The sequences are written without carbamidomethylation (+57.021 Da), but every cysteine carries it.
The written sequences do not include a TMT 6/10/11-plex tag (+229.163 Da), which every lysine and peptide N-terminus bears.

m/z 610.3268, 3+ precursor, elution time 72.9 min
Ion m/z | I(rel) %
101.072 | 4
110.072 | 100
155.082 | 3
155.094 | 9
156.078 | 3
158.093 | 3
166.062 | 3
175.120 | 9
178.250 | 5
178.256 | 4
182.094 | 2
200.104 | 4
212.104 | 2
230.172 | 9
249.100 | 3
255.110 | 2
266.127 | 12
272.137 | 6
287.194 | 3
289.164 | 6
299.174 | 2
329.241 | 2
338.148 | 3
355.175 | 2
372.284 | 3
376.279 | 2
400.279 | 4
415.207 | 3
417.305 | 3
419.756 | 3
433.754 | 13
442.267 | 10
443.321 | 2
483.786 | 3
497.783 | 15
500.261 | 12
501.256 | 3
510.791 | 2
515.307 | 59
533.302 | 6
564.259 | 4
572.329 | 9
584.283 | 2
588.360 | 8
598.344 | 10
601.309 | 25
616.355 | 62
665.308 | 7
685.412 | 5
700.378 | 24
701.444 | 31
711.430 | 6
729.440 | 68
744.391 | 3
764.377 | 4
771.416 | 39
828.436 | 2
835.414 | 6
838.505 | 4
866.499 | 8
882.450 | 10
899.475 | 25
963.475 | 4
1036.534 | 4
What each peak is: {"175.120": "y1", "289.164": "y2", "564.259": "y5", "665.308": "y6", "764.377": "y7", "835.414": "y8", "963.475": "y9", "287.194": "b1", "400.279": "b2", "515.307": "b3", "616.355": "b4", "729.440": "b5", "866.499": "b6", "433.754": "b6++", "497.783": "b7++", "533.302": "b8++", "158.093": "y1-NH3", "272.137": "y2-NH3", "500.261": "y5-CH4SO", "601.309": "y6-CH4SO", "700.378": "y7-CH4SO", "771.416": "y8-CH4SO", "899.475": "y9-CH4SO", "1036.534": "y10-CH4SO", "598.344": "b4-H2O", "711.430": "b5-H2O", "372.284": "a2", "588.360": "a4", "701.444": "a5", "838.505": "a6", "200.104": "QA internal", "266.127": "HQ internal", "299.174": "QAV internal", "101.072": "immonium Q", "110.072": "immonium H", "230.172": "cleaved tag"}
What it could be:
- GLDTLHQAVTGAM(+15.99)NR - 0.99
Calculated monoisotopic mass: 1827.9464 Da
Cleavages seen: 12 of 14
Protein: Ferredoxin (Dhaf_3879, B8FSA7)
Species: Desulfitobacterium hafniense

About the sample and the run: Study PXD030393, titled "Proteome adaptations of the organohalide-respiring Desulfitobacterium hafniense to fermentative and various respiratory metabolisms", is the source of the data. Organism(s): Desulfitobacterium hafniense DCB-2. Sample conditions: strain: DCB-2; material: cells; extract: OFF-Gel peptide fraction; fraction: 10. Protein cleavage by trypsin. Fragmentation: HCD; instrument: Orbitrap Fusion Lumos.